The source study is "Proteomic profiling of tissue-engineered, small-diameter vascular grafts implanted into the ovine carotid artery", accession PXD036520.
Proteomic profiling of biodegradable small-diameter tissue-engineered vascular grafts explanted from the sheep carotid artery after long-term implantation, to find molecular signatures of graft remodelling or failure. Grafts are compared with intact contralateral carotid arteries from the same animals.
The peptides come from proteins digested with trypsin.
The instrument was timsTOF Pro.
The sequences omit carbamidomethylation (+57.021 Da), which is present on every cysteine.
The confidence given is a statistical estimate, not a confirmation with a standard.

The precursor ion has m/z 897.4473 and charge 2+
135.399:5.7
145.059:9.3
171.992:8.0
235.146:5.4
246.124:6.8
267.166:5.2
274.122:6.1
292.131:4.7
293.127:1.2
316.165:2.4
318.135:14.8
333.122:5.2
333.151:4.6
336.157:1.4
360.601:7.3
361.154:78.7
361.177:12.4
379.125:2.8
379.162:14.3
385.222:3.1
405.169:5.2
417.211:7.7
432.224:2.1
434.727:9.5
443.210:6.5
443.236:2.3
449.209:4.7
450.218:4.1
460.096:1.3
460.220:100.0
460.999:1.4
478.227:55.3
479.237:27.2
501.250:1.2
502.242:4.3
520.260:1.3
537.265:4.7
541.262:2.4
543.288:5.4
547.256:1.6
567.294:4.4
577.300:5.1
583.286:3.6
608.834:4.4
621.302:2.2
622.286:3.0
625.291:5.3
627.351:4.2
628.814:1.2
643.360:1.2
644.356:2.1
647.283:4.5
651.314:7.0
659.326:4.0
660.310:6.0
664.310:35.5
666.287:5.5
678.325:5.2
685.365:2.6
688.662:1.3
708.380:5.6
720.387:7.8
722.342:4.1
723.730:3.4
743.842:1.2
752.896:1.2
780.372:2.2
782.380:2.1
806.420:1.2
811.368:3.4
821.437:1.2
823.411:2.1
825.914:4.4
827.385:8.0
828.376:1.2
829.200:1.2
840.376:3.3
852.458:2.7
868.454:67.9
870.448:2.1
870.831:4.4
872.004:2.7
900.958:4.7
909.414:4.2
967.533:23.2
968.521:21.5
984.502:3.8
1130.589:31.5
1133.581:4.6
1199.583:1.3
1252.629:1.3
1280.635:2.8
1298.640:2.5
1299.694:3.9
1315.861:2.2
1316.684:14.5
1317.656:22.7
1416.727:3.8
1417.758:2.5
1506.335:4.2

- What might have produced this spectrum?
  (carb)-TFSVWYVPEVTGTHK (confidence 0.90)

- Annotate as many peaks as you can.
  460.220 is b4-H2O, 361.154 is b3-H2O, 868.454 is y8, 478.227 is b4, 664.310 is b5, 1130.589 is y10, 967.533 is y9, 1316.684 is y11, 379.162 is b3, 434.727 is y8^2+, 145.059 is b1, 827.385 is b6, 274.122 is b2-H2O, 708.380 is y12^2+, 543.288 is y5, 292.131 is b2, 385.222 is y3, 1298.640 is y11-H2O, 520.260 is internal FSVW

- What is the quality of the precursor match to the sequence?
  Theoretical m/z 897.4465; mass error +0.9 ppm.